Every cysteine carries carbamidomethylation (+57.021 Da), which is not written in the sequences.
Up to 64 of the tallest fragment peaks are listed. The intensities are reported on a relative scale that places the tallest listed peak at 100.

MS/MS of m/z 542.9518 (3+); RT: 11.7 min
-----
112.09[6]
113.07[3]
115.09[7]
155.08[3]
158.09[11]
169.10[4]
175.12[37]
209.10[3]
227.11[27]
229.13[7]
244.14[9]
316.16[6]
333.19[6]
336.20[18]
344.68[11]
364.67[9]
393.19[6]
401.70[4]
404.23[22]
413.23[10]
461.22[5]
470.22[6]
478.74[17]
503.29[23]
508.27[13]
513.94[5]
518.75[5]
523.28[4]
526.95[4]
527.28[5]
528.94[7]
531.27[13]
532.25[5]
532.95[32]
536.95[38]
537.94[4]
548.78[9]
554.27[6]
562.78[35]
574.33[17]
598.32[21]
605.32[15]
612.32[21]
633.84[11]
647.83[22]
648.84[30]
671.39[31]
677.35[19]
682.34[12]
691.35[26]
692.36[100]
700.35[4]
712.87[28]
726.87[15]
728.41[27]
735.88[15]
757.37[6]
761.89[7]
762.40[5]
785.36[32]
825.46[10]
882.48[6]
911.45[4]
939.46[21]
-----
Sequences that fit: {"SRSSGGRGGPGPAVASAR": 0.99}
PTMs: none | Molecular formula: C64H111N27O23 | Calculated monoisotopic mass: 1625.8346 Da | Observed mass: 1625.834 Da
Marked peaks: y16^2+ = 692.36; p-H2O^3+ = 536.95; y1 = 175.12; b13^2+ = 562.78; b9-NH3 = 785.36; y7 = 671.39; y15^2+ = 648.84; b2-NH3 = 227.11; y8 = 728.41; b16^2+ = 691.35; y5 = 503.29; y4 = 404.23; b15^2+ = 647.83; b14^2+ = 612.32; y7^2+ = 336.20; y6 = 574.33; b11^2+ = 478.74; y14^2+ = 605.32; b17^2+ = 726.87; b16-H2O^2+ = 682.34; b7^2+ = 344.68; y1-NH3 = 158.09; y9 = 825.46; y9^2+ = 413.23; b2 = 244.14; b8-NH3^2+ = 364.67; y17-NH3^2+ = 761.89; y2-NH3 = 229.13; b9-NH3^2+ = 393.19; b13-NH3^2+ = 554.27; b11-NH3^2+ = 470.22; imm. R-NH3 = 112.09; y3 = 333.19; y3-NH3 = 316.16; y10 = 882.48; y17^3+ = 513.94; b12-NH3^2+ = 518.75; b6 = 532.25; b9^2+ = 401.70; int PA = 169.10; int GP = 155.08

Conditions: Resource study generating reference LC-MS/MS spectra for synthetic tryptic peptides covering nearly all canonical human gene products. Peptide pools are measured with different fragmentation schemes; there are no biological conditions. Sample details: run type: standard. The spectra were recorded with HCD fragmentation. The peptides are synthetic standards.